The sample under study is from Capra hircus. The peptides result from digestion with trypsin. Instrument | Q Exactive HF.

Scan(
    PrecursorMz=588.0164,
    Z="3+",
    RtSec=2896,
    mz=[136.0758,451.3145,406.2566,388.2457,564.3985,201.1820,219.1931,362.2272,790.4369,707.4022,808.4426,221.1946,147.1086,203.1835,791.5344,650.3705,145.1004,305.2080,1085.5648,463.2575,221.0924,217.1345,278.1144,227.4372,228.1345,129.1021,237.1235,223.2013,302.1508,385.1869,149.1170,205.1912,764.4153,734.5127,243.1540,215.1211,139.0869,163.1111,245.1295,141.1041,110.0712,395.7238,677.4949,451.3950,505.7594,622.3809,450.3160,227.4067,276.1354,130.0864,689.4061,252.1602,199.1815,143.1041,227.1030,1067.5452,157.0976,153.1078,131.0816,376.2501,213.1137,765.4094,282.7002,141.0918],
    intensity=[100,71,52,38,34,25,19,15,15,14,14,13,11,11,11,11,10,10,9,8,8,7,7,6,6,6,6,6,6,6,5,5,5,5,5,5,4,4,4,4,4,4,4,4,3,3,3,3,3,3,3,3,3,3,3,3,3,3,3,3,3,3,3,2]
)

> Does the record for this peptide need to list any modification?
Yes, it carries an iTRAQ 8-plex tag on the N-terminus and an iTRAQ 8-plex tag on K11.

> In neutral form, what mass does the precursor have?
The expression (m/z − 1.00728) × 3 evaluates to 1761.027 Da.

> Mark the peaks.
136.0758 -> imm. Y, 221.0924 -> internal-YG, 228.1345 -> internal-GGL, 282.7002 -> y2^2, 305.2080 -> whole tag, 406.2566 -> b1, 451.3145 -> y1, 564.3985 -> y2, 622.3809 -> a3, 650.3705 -> b3, 677.4949 -> y3, 689.4061 -> b4-H2O, 707.4022 -> b4, 734.5127 -> y4, 790.4369 -> b5-H2O, 791.5344 -> y5, 808.4426 -> b5, 1067.5452 -> b8-H2O, 1085.5648 -> b8

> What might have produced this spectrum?
  [+304.2054]-TPFGTYGGLLK[+304.2054]	99%

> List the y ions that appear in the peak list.
y1, y2, y3, y4 and y5.

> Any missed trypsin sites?
None.